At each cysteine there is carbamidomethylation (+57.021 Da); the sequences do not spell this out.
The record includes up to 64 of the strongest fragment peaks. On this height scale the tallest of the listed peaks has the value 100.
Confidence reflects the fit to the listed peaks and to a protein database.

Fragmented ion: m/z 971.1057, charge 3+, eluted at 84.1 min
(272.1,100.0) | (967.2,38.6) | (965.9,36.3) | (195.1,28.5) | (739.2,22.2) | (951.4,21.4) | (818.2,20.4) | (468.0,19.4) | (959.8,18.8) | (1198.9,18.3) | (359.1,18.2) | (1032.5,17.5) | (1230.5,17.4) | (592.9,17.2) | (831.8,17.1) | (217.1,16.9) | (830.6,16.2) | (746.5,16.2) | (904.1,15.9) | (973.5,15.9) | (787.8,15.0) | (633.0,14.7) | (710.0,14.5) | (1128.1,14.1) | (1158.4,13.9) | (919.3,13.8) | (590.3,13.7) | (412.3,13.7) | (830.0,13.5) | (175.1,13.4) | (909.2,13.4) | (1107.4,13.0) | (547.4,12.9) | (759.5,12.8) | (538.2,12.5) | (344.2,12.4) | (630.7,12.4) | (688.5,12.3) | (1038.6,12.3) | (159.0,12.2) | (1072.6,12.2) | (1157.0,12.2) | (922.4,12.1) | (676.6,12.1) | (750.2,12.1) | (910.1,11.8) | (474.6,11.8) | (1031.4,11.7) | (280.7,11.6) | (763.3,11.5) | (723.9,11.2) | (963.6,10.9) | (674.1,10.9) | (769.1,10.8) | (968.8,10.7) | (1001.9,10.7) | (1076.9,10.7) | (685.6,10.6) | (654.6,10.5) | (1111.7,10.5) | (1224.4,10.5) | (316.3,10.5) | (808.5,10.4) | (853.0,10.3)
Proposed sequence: TGAGMM[Oxidation]DCKGALNETNGDLEAAVDWLR, probability 50%; else TGAGM[Oxidation]MDCKGALNETNGDLEAAVDWLR, probability 40%
Protein match: Elongation factor Ts (tsf, A9W4G4)
Species: Methylorubrum extorquens
Observed mass: 2910.295 Da
Ions assigned (best match):
175.1: y1
688.5: y5
759.5: y6
830.6: y7
1072.6: y9
1076.9: b21^2
1032.5: b20-H2O^2
965.9: parent-NH3^3

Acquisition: Derived from Methylorubrum extorquens PA1. Conditions of this sample: strain: PA1; material: bacterial cells. Protease: trypsin. MS/MS on Orbitrap Fusion, fragmentation by HCD. Low-resolution MS/MS; allow 0.5 m/z on fragment masses.